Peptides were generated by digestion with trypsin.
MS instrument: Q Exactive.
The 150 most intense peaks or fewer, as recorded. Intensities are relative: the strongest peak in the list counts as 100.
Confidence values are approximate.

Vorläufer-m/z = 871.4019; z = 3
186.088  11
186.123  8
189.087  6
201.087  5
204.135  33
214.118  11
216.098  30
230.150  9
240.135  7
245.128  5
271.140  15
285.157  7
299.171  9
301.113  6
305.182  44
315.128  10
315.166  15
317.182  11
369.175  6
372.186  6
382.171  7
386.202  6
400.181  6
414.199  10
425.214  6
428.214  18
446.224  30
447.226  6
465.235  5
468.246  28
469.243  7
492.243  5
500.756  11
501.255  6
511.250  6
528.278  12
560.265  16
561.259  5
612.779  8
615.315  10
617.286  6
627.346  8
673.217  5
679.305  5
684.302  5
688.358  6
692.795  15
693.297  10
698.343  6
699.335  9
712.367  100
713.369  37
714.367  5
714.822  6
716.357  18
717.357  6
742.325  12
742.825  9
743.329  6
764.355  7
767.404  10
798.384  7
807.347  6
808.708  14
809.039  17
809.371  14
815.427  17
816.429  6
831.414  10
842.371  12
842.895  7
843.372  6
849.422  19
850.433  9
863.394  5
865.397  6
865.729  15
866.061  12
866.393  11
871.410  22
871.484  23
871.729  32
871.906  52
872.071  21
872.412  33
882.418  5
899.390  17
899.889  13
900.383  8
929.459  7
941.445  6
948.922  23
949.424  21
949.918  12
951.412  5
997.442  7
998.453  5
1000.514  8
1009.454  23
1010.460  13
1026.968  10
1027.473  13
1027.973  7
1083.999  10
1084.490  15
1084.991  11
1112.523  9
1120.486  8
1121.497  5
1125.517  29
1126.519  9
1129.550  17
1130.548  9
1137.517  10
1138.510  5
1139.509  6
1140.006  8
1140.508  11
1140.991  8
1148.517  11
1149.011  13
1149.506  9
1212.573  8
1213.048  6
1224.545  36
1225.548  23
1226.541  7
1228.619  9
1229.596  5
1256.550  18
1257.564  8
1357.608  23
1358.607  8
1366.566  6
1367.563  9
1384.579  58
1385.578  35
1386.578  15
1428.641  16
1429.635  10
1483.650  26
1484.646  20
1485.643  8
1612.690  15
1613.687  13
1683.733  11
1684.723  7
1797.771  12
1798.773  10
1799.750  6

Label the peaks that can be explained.
204.135 → y2 +GK
305.182 → y3 +T
468.246 → y4 +Y
615.315 → y5 +F
712.367 → y6 +P
849.422 → y7 +H
425.214 → y7^2+
1009.454 → y8 +C(+57.02)
1137.517 → y9 +Q
1224.545 → y10 +S
612.779 → y10^2+
1384.579 → y11 +C(+57.02)
692.795 → y11^2+
1483.650 → y12 +V
742.325 → y12^2+
1612.690 → y13 +E
1683.733 → y14 +A
842.371 → y14^2+
1797.771 → y15 +N
899.390 → y15^2+
948.922 → y16^2+ +V
1026.968 → y18^2+ +GV
1083.999 → y19^2+ +N
1148.517 → y20^2+ +E
1212.573 → y21^2+ +K
808.708 → y21^3+
189.087 → b2 +ST
317.182 → b3 +K
446.224 → b4 +E
560.265 → b5 +N
617.286 → b6 +G
716.357 → b7 +V
815.427 → b8 +V
929.459 → b9 +N
465.235 → b9^2+
1000.514 → b10 +A
500.756 → b10^2+
1129.550 → b11 +E
1228.619 → b12 +V
186.123 → y2-18
831.414 → y7-18
1120.486 → y9-17
1366.566 → y11-18
1367.563 → y11-17
1139.509 → y20-18^2+
299.171 → b3-18
428.214 → b4-18
698.343 → b7-18
699.335 → b7-17
492.243 → b10-17^2+
1112.523 → b11-17
865.397 → precursor-18^3+
865.729 → precursor-17^3+
186.088 → int(NA)
201.087 → int(AE)
214.118 → int(VN)
216.098 → int(SQ)
230.150 → int(TK)
245.128 → int(PF)
271.140 → int(NGV)
285.157 → int(VNA)
301.113 → int(ENG)
315.128 → int(NAE)
372.186 → int(KEN)
400.181 → int(ENGV)
414.199 → int(VNAE)
447.226 → b4 13C
501.255 → b10^2+ 13C
693.297 → y11^2+ 13C
713.369 → y6 13C
714.367 → y6 13C2
717.357 → b7 13C
742.825 → y12^2+ 13C
743.329 → y12^2+ 13C2
809.039 → y21^3+ 13C
809.371 → y21^3+ 13C2
816.429 → b8 13C
850.433 → y7 13C
866.061 → precursor-17^3+ 13C
866.393 → precursor-17^3+ 13C2
899.889 → y15^2+ 13C
900.383 → y15^2+ 13C2
949.424 → y16^2+ 13C
949.918 → y16^2+ 13C2
1010.460 → y8 13C
1027.473 → y18^2+ 13C
1027.973 → y18^2+ 13C2
1121.497 → y9-17 13C
1130.548 → b11 13C
1140.006 → y20-18^2+ 13C
1140.508 → y20-18^2+ 13C2
1149.011 → y20^2+ 13C
1149.506 → y20^2+ 13C2
1225.548 → y10 13C
1226.541 → y10 13C2
1385.578 → y11 13C
1386.578 → y11 13C2
1484.646 → y12 13C
1485.643 → y12 13C2
1613.687 → y13 13C
1684.723 → y14 13C
1798.773 → y15 13C

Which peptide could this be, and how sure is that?
* STKENGVVNAEVC(+57.02)SQC(+57.02)HPFYTGK	high